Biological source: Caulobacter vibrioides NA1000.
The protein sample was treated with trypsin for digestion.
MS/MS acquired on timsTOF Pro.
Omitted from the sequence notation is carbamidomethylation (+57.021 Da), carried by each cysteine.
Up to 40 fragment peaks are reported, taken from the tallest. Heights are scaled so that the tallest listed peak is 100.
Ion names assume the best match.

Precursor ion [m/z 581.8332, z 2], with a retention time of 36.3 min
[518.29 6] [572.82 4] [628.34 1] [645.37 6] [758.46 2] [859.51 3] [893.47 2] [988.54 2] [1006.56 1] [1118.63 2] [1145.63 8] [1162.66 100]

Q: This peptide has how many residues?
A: Residue count: 9.

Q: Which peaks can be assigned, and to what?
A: y4 at 518.29; p-H2O^2 at 572.82; b5-NH3 at 628.34; b5 at 645.37; b6 at 758.46; b7 at 859.51; y7 at 893.47; b8 at 988.54; y8 at 1006.56; p at 1162.66

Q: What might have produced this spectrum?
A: RLFLDLTER (99%)

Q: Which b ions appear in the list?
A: b5, b6, b7 and b8.

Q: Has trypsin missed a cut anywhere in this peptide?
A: 1 (after R1).

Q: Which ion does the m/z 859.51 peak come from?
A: m/z 859.51 is labelled b7, which refers to the first 7 residues (RLFLDLT), charge 1+.